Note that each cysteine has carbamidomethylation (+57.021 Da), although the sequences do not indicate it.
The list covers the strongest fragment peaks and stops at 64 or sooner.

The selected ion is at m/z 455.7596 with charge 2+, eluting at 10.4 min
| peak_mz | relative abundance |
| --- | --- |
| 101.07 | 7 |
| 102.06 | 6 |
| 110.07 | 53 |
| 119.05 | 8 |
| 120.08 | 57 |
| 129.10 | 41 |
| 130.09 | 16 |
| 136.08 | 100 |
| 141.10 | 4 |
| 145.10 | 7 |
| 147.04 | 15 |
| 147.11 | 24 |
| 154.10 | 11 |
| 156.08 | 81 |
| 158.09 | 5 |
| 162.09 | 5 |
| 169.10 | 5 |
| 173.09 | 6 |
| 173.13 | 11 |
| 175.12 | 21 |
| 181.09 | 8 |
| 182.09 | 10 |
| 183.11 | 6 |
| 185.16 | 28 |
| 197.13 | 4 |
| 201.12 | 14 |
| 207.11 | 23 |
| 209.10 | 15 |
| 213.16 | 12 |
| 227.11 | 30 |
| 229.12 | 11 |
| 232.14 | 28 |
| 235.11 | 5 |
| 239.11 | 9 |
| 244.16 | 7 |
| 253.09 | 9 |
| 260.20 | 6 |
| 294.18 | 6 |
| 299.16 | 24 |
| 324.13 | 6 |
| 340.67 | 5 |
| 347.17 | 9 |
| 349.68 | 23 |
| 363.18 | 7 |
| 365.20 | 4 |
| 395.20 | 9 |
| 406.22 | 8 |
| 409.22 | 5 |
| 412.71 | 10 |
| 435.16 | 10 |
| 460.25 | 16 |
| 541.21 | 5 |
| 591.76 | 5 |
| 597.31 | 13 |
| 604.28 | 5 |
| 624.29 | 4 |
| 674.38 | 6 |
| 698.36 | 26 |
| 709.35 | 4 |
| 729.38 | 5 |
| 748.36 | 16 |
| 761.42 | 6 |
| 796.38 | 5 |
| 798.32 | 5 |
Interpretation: VLTHLDGR
How sure: 99%
Mods: none; Molecular formula: C39H67N13O12; Calculated monoisotopic mass: 909.5032 Da; Precursor mass error: +1.6 ppm; Matched intensity: 28%; Measured neutral mass: 909.505 Da
Labelled peaks:
y1 175.12
y2 232.14
y3 347.17
y4 460.25
y5 597.31
y5^2 299.16
y6 698.36
y6^2 349.68
y7^2 406.22
b2 213.16
y1-NH3 158.09
y6-H2O^2 340.67
a2 185.16
imm H 110.07

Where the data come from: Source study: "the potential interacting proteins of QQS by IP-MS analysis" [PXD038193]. Organism(s): Arabidopsis thaliana. Sample conditions: material: anthers; time: flower stage 12-15; genotype: QQS overexpression (35S:QQS-GFP); extract: anti-GFP immunoprecipitation. Digested with trypsin. The fragmentation method was HCD, and the measurements were made on LTQ.